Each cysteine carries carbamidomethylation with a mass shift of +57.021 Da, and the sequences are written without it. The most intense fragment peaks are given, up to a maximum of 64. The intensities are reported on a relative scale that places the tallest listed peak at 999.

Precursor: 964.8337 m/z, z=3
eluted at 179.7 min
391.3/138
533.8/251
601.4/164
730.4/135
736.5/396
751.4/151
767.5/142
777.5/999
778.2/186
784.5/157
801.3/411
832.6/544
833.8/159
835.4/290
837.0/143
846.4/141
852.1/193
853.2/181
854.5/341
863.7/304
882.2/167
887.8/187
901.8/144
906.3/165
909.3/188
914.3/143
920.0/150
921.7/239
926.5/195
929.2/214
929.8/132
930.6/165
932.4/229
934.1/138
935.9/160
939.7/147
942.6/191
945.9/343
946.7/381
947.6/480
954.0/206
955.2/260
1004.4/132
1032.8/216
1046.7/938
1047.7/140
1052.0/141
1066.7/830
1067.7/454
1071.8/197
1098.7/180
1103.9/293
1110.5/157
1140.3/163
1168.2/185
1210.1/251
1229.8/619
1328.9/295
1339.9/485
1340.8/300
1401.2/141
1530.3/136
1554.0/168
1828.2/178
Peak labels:
y13++	777.5
y18++	1046.7
y9	1066.7
y10	1229.8
b15++	832.6
b12	1339.9
y9 isotope	1067.7
b7	801.3
b12 isotope	1340.8
y11	1328.9
y19++	1103.9
b19++	1071.8
b10	1098.7
y13	1554.0
b7-NH3	784.5
y6	751.4
b16++	914.3
Sequences that fit:
1. TVLELMNPEAQLPQVYPFAAELYQK | 90%
Precursor error: +0.5 ppm | Intensity explained: 43% | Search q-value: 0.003 | Observed mass: 2891.479 Da

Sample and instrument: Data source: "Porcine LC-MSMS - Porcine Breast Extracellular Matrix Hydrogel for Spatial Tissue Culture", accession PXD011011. Taxon: Sus scrofa domesticus. Sample details: material: decellularized breast fatty tissue extracellular matrix. Proteins were proteolysed with trypsin. These spectra were measured on LTQ Orbitrap Elite. The fragment scans are low resolution (about ±0.5 m/z).